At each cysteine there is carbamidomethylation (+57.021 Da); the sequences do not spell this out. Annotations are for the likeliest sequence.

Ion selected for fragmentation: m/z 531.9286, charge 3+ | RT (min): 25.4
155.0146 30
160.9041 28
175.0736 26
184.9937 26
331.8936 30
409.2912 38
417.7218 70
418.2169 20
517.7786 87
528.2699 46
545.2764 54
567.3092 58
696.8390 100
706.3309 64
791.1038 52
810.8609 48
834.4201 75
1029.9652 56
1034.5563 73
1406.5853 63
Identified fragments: 417.7218 y7²⁺, 517.7786 y9²⁺, 567.3092 y10²⁺, 696.8390 y13²⁺, 706.3309 y6, 834.4201 y7, 1034.5563 y9
Rank 1: NSDGSVSIKDETSVR (90%)
PTMs: none | Mass error: -0.1 ppm | Protein match: Protein-L-isoaspartate O-methyltransferase 1 (PIMT1, Q42539) | Taxon: Arabidopsis thaliana | Stretches of unproven order: N1-S2, D3-S5, S7-I8, D10-R15

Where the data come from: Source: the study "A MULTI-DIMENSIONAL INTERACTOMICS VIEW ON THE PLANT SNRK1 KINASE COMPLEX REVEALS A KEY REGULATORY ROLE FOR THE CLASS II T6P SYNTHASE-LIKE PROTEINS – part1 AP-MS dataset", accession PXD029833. The sample analysed here came from Arabidopsis thaliana. The sample was digested using trypsin.